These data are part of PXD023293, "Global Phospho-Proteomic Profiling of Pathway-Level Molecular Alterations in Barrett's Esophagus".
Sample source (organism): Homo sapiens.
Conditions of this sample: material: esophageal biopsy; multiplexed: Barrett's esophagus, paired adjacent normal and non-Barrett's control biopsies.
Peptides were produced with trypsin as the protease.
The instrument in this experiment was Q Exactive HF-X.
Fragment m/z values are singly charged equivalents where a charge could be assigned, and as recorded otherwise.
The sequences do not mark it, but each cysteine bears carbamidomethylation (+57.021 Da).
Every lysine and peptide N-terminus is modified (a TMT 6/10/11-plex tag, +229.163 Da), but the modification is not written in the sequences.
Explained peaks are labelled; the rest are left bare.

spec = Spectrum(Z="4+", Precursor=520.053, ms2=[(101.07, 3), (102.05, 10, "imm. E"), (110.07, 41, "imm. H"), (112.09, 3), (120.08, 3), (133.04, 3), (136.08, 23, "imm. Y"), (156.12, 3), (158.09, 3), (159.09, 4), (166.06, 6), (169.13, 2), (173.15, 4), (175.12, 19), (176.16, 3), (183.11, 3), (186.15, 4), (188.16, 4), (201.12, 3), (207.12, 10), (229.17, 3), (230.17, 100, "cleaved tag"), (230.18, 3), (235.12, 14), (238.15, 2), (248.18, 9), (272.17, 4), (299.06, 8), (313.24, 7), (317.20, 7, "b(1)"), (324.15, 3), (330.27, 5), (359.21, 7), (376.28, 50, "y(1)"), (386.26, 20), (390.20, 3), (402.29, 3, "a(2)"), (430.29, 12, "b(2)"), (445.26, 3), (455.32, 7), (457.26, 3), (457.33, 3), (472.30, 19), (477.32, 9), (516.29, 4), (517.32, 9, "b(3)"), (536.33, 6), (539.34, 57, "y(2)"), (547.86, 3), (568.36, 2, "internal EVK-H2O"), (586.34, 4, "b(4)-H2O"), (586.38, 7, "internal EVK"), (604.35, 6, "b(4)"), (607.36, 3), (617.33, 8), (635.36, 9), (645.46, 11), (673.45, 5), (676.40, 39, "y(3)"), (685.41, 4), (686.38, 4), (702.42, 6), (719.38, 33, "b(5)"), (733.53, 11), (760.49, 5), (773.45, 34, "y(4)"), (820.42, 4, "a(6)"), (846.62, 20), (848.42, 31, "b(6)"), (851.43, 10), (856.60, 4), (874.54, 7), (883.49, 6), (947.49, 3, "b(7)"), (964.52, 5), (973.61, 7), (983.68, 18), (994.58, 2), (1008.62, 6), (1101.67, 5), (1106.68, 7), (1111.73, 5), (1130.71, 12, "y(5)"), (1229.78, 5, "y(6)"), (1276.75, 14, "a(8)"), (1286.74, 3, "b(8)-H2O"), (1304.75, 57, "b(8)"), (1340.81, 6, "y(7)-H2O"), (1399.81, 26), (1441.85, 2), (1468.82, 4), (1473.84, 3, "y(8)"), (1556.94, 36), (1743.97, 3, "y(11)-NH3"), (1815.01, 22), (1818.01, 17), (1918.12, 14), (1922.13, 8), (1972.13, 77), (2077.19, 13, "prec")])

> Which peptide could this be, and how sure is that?
1. SISSDEVKPHYK 0.99

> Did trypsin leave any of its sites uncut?
No site was missed.